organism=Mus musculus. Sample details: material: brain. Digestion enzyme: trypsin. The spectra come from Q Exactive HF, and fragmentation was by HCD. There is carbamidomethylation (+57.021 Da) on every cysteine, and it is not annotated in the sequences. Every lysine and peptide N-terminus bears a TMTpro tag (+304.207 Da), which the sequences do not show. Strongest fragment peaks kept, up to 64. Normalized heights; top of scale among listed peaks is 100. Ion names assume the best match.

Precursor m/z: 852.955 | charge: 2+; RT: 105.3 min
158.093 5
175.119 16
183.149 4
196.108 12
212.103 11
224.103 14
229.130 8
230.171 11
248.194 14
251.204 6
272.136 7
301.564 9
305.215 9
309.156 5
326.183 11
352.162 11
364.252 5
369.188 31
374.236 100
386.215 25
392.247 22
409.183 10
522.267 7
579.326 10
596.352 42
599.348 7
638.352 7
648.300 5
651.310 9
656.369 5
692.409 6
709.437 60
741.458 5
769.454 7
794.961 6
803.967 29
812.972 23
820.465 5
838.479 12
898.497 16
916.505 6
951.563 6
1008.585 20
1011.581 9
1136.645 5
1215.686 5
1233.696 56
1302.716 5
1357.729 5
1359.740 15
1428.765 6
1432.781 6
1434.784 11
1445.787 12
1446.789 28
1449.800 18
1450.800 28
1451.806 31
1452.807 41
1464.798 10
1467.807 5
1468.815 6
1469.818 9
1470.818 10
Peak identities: 175.12 y1 +R, 386.22 y3 +PN, 596.35 y5 +PL, 709.44 y6 +L, 838.48 y7 +E, 951.56 y8 +L, 1008.59 y9 +G, 1136.65 y10 +Q, 1233.70 y11 +P, 158.09 y1-NH3, 272.14 y2-NH3, 369.19 y3-NH3, 579.33 y5-NH3, 692.41 y6-NH3, 820.47 y7-H2O, 1215.69 y11-H2O, 599.35 b3-H3PO4, 656.37 b4-H3PO4, 769.45 b5-H3PO4, 898.50 b6-H3PO4, 1011.58 b7-H3PO4, 803.97 prec-H3PO4 2+, 638.35 internal-PQGLEL, 305.22 cleaved tag
Proposed peptide: S(+79.97)PQGLELPLPNR
Chance of being right: 99%
Mods: phosphorylation on S1
Theoretical neutral mass: 1703.8932 Da
Intensity explained: 42%
Bonds covered: 9 of 11
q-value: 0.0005
Protein: Ankyrin-2 (Ank2, Q8C8R3)
Protein positions: 2364-2375
Observed mass: 1703.895 Da